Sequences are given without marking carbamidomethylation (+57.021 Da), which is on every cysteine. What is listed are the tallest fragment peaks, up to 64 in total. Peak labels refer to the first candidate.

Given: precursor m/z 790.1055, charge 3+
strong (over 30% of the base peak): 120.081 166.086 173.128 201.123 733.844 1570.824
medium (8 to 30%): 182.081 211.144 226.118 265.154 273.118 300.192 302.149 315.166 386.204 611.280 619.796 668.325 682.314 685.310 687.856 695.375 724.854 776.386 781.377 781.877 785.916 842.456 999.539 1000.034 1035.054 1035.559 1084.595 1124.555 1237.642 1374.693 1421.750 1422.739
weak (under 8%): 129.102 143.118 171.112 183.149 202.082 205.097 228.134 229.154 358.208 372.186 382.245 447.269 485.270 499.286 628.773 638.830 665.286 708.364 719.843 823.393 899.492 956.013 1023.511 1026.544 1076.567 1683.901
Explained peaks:
173.128	a2+
201.123	b2+
1570.824	y14+
1084.595	y20++
785.916	y14++
1124.555	y10+
1035.559	y19++ iso1
300.192	b3+
842.456	y15++
1000.034	y18++ iso1
1035.054	y19++
999.539	y18++
1237.642	y11+
315.166	int SNI
386.204	int ASNI
1374.693	y12+
687.856	y12++
211.144	int LP
182.081	y1+
273.118	int ASN
1023.511	y9+
708.364	y6+
202.082	int SN
1683.901	y15+
956.013	y17++
228.134	int NI
447.269	int LPVH
1026.544	y19-NH3++
171.112	int VA
183.149	int LP-CO
372.186	int VASN
823.393	y7+
143.118	int VA-CO
ID: TVVASNILPVHITSLDRADALY
How sure: 90%
Could also be: none found
Mods: none
Elemental formula: C106H174N28O33
Error: +6.3 ppm
Bond coverage: 13 of 21
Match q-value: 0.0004
Protein: Nitric oxide-associated protein 1 (NOA1, Q8NC60)
Protein positions: 557-578
Protein's organism: Homo sapiens
Residues the ladder does not order: T1-V2, N6-I7, P9-V10, S14-L15, R17-L21

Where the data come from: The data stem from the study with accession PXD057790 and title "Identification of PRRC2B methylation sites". The sample analysed here came from Homo sapiens. Sample details: strain: HEK 293T; extract: chymotrypsin digest. Protease: chymotrypsin. The fragmentation method was HCD, and the measurements were made on Q Exactive.